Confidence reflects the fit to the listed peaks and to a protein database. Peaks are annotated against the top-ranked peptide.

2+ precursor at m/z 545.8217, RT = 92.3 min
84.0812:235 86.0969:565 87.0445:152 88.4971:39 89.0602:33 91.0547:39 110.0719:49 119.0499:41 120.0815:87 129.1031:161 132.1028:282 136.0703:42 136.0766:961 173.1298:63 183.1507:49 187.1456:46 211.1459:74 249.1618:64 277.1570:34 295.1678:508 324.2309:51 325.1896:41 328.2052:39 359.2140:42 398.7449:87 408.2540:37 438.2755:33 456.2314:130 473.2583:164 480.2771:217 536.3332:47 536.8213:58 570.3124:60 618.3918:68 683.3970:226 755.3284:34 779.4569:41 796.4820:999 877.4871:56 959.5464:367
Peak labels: [(132.1028, "y1"), (295.1678, "y2"), (408.2540, "y3"), (618.3918, "y5"), (359.2140, "b3"), (473.2583, "b4"), (570.3124, "b5"), (683.3970, "b6"), (796.4820, "b7"), (398.7449, "b7++"), (959.5464, "b8"), (480.2771, "b8++"), (277.1570, "y2-H2O"), (456.2314, "b4-NH3"), (779.4569, "b7-NH3"), (536.8213, "precursor-H2O++"), (183.1507, "int PL-CO"), (211.1459, "int PL"), (324.2309, "int PLL"), (325.1896, "int NPL"), (438.2755, "int NPLL"), (84.0812, "Imm-K-NH3"), (86.0969, "Imm-L/I"), (136.0766, "Imm-Y")]
Match: KMVNPLLYL
Match confidence: 0.99
Lower-ranked matches: nothing close
Modified residues: none
Molecular formula: C52H87N11O12S
Precursor error: +2.9 ppm
Bond coverage: 6 of 8
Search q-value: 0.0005
Protein: Large ribosomal subunit protein bL36m (MRPL36, Q9P0J6)
Stretches of unproven order: K1-V3

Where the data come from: The material is from Homo sapiens. Conditions of this sample: run type: fraction series; strain: SK-N-MC expressing HLA-A*02:01; material: cells; health: Ewing sarcoma; treatment: interferon gamma; dose: 100 IU/mL; time: 24 h; extract: HLA class I peptides (bb7.2 immunoprecipitation); fraction: 3. No enzymatic digestion preceded the measurement of these peptides. The fragmentation method was HCD, and the measurements were made on Orbitrap Fusion.